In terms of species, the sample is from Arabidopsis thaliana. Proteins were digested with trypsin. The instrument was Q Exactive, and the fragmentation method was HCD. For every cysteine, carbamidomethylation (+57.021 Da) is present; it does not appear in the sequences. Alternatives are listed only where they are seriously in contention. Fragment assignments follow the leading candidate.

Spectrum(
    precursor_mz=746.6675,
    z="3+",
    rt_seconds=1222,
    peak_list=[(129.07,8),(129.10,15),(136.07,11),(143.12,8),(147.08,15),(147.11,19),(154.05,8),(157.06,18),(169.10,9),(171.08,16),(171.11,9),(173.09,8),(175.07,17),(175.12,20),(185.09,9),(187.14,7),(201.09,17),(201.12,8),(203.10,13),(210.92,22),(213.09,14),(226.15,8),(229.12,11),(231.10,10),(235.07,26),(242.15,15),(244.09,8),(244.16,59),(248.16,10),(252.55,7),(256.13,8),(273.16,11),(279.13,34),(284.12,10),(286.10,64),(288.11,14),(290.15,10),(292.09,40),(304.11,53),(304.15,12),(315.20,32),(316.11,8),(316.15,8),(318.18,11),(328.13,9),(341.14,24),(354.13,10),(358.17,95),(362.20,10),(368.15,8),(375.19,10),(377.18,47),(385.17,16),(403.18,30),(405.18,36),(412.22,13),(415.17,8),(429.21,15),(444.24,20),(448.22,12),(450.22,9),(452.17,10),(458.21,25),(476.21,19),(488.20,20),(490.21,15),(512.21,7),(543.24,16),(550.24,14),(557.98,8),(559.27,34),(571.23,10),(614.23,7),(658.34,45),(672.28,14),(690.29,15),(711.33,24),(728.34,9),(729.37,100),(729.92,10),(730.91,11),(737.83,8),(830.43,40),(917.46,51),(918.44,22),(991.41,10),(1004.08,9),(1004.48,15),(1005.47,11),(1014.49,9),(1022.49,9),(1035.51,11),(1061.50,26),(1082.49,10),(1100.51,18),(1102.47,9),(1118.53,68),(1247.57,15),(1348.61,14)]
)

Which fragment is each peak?
729.37 [y7]; 1118.53 [y12]; 286.10 [b3-H2O]; 244.16 [y2]; 304.11 [b3]; 917.46 [y9]; 658.34 [y6]; 830.43 [y8]; 559.27 [y5]; 315.20 [y3]; 403.18 [b4]; 1061.50 [y11]; 444.24 [y4]; 147.11 [y1]; 1100.51 [y12-H2O]; 157.06 [b2-H2O]; 175.07 [b2]; 201.09 [int AE]; 385.17 [b4-H2O]; 543.24 [b6-H2O]; 690.29 [b7]; 147.08 [a2]; 1247.57 [y13]; 1004.48 [y10]; 129.10 [y1-H2O]; 490.21 [b5]; 672.28 [b7-H2O]; 213.09 [int ET-H2O]; 1348.61 [y14]; 203.10 [int ET-CO]; 229.12 [int EV]; 375.19 [a4]; 231.10 [int ET]; 991.41 [b10]; 169.10 [int AP]; 171.11 [int AV]; 450.22 [y9-H2O^2]; 1102.47 [b11-H2O]; 201.12 [int EV-CO]; 173.09 [int TA]; 316.11 [int DEA]; 226.15 [y2-H2O]; 316.15 [int SEV]; 143.12 [int AV-CO]; 244.09 [int EGG]

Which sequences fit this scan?
SSEVSAEAETEGGSSTAVDEAPK
Certainty: 99%
Could also be: none found

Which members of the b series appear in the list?
b2, b3, b4, b5, b7 and b10.

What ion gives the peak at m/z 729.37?
m/z 729.37 is assigned as y7, that is, the last 7 residues (AVDEAPK), charge 1+.